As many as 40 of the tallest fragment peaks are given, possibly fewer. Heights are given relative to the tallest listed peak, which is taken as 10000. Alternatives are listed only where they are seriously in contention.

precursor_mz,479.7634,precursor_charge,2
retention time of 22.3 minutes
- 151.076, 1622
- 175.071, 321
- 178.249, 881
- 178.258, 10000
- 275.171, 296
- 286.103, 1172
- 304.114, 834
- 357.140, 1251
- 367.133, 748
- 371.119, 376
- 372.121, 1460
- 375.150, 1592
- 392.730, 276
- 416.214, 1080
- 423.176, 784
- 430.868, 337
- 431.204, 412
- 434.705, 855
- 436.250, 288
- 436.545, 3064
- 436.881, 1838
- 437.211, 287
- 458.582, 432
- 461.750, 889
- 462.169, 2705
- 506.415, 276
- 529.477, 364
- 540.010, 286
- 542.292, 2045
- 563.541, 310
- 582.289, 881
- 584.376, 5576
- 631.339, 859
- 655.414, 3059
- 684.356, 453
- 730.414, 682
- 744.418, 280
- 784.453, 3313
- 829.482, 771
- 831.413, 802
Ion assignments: y2 +QK at 275.171, y5 +PLV at 584.376, y6 +A at 655.414, y7 +E at 784.453, y7 2+ at 392.730, y8 2+ +S at 436.250, b2 +SS at 175.071, b3 +E at 304.114, b4 +A at 375.150, b7 +PLV at 684.356, b3-H2O at 286.103, b4-H2O at 357.140
First choice: SSEAPLVQK (very high, 99%)
Elemental formula: C41H71N11O15
Theoretical neutral mass: 957.5131 Da
Precursor mass error: -0.9 ppm
Explained intensity: 34%
Cleavages seen: 5 of 8
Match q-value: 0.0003
Protein: Nesprin-2 (SYNE2, Q8WXH0)
Taxon: Homo sapiens
Stretches of unproven order: P5-V7, Q8-K9

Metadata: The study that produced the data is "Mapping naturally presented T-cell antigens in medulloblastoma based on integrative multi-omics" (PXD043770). organism=Homo sapiens. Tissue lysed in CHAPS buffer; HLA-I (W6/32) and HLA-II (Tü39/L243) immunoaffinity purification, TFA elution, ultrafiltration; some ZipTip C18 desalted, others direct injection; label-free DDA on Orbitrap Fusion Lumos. Sample details: material: brain tumor tissue; clinical group: medulloblastoma; extract: HLA class I immunoprecipitation (W6/32). The peptides were not produced by a protease digestion step. Instrument and fragmentation method: Orbitrap Fusion Lumos, CID.